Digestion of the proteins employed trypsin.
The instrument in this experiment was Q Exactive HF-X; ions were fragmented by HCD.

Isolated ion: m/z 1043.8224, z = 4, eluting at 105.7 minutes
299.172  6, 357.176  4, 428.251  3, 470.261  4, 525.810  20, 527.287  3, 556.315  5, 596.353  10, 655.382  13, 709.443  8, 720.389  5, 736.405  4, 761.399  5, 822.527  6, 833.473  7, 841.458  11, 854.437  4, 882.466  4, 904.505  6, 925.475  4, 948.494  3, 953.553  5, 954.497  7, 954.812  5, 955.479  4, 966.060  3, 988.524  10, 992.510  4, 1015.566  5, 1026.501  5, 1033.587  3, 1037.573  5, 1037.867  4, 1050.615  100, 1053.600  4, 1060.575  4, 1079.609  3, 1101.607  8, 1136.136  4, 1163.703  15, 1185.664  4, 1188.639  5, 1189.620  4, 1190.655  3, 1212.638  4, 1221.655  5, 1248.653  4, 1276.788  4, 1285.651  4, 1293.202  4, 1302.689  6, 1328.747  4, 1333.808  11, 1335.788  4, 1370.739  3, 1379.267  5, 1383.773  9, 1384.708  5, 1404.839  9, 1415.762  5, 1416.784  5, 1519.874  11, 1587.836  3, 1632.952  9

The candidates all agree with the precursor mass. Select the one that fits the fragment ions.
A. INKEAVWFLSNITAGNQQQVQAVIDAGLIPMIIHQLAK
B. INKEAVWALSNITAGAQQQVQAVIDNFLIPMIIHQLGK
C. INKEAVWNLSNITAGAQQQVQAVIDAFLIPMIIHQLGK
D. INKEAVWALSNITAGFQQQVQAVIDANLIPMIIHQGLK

A
A count of matched b and y ions gives 27 for A, 4 for B, 4 for C and 3 for D.

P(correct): 0.99
Annotation: 299.172 -> internal VQA, 357.176 -> internal IDAG, 428.251 -> internal KEAV, 525.810 -> y_9²⁺, 556.315 -> b_5, 596.353 -> y_5, 655.382 -> b_6, 709.443 -> y_6, 720.389 -> internal PMIIHQ, 822.527 -> y_7, 841.458 -> b_7, 953.553 -> y_8, 966.060 -> y_18²⁺, 988.524 -> b_8, 1033.587 -> y_9-NH3, 1050.615 -> y_9, 1079.609 -> y_20²⁺, 1101.607 -> b_9, 1163.703 -> y_10, 1188.639 -> b_10, 1212.638 -> b_22-NH3²⁺, 1276.788 -> y_11, 1285.651 -> b_11-NH3, 1293.202 -> y_24²⁺, 1302.689 -> b_11, 1328.747 -> y_25²⁺, 1333.808 -> y_12, 1370.739 -> y_26-NH3²⁺, 1379.267 -> y_26²⁺, 1384.708 -> b_25²⁺, 1404.839 -> y_13, 1415.762 -> b_12, 1519.874 -> y_14, 1587.836 -> b_14, 1632.952 -> y_15